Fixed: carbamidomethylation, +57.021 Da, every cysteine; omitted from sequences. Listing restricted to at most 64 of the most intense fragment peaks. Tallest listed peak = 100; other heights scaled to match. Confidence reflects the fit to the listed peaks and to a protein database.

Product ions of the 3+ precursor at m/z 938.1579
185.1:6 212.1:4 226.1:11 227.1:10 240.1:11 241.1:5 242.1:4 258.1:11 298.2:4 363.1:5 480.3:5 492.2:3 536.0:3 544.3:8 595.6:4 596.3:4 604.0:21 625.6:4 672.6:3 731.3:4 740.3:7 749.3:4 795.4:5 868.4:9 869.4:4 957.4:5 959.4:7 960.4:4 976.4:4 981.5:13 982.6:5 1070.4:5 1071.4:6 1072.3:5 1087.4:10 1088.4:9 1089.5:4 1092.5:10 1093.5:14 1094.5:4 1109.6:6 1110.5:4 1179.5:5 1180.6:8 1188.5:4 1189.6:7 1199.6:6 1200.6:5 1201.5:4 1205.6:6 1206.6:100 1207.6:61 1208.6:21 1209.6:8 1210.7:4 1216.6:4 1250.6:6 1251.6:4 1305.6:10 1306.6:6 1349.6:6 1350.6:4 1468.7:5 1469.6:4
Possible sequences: {"EQPEK(+8)EPELQQYVPQLQNNTILR(+10)": "99%"}
Formula: C110[13C]12H196N28[15N]6O41
Mass error: -0.1 ppm
Protein: Eukaryotic translation initiation factor 3 subunit A (EIF3A, Q14152)
Location: 416-438
Protein's organism: Homo sapiens
Observed mass: 2811.452 Da
Annotation: 185.1 y1, 240.1 b2-H2O, 258.1 b2, 298.2 y2, 604.0 y10 2+, 731.3 b6-H2O, 740.3 y6, 749.3 b6, 868.4 y7, 869.4 y7 13C, 957.4 b8-H2O, 981.5 y8, 982.6 y8 13C, 1070.4 b9-H2O, 1071.4 b9-NH3, 1092.5 y9-NH3, 1109.6 y9, 1110.5 y9 13C, 1189.6 y10-NH3, 1199.6 b10-NH3, 1200.6 b10-NH3 13C, 1206.6 y10, 1207.6 y10 13C, 1216.6 b10, 1305.6 y11 or b22-H2O 2+, 1468.7 y12, 1469.6 y12 13C

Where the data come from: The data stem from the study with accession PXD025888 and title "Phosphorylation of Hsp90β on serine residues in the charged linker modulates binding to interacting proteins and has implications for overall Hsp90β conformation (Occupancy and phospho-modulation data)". Species sampled: Homo sapiens. Instrument | Orbitrap Fusion. Expect fragment mass errors of up to 0.5 m/z.